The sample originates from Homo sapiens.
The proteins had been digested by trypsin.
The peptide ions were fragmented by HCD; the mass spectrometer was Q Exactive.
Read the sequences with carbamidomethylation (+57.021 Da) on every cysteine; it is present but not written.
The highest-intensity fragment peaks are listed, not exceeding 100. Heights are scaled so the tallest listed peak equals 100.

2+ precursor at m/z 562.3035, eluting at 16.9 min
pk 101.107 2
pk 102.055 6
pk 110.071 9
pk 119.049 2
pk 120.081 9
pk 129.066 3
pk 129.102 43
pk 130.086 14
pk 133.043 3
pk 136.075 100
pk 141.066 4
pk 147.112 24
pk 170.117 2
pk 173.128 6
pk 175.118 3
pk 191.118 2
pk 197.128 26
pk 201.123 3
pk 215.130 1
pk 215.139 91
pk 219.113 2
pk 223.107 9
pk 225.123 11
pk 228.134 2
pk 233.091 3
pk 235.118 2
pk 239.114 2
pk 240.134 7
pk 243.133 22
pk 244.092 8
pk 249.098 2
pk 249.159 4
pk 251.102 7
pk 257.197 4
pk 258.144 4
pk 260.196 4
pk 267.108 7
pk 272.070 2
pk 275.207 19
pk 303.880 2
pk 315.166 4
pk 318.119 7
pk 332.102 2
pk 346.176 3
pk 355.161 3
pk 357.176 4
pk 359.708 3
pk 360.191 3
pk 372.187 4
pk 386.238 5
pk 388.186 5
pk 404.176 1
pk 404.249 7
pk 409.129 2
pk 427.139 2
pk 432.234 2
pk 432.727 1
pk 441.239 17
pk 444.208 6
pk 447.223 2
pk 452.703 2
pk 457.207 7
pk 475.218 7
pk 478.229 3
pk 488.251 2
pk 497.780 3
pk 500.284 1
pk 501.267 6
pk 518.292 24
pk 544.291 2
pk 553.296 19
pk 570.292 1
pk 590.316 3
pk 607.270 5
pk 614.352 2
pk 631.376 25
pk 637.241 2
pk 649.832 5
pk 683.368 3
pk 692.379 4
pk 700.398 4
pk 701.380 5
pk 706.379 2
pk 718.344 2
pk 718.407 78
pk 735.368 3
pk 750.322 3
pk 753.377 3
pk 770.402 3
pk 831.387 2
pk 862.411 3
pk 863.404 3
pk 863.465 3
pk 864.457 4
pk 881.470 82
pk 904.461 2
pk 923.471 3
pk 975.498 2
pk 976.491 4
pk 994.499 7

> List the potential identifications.
ELYSLNEKK (0.99)

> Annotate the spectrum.
101.107 immonium K | 102.055 a1 | 129.102 y1-H2O | 130.086 y1-NH3 | 136.075 immonium Y | 147.112 y1 | 173.128 internal SL-CO | 201.123 internal SL | 215.139 a2 | 223.107 internal YS-CO | 225.123 b2-H2O | 228.134 internal LN | 233.091 internal YS-H2O | 240.134 internal EK-H2O | 243.133 b2 | 244.092 internal NE | 251.102 internal YS | 257.197 y2-H2O | 258.144 internal EK | 275.207 y2 | 315.166 internal SLN | 357.176 internal LNE | 359.708 y6^2 | 372.187 internal NEK | 386.238 y3-H2O | 388.186 b3-H2O | 404.249 y3 | 432.234 y7-H2O^2 | 432.727 y7-NH3^2 | 441.239 y7^2 | 444.208 internal SLNE | 475.218 b4-H2O | 478.229 internal YSLN | 497.780 y8^2 | 500.284 y4-H2O | 501.267 y4-NH3 | 518.292 y4 | 553.296 precursor-H2O^2 | 614.352 y5-NH3 | 631.376 y5 | 700.398 y6-H2O | 701.380 y6-NH3 | 718.407 y6 | 831.387 b7-H2O | 863.465 y7-H2O | 881.470 y7

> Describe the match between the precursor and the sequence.
We calculate m/z 562.3033, so the error is +0.3 ppm.

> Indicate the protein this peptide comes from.
Mitochondrial calcium uniporter regulator 1 (MCUR1, Q96AQ8), residues 284 to 292.

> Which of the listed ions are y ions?
y1, y2, y3, y4, y5, y6, y7 and y8.

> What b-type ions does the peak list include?
b2.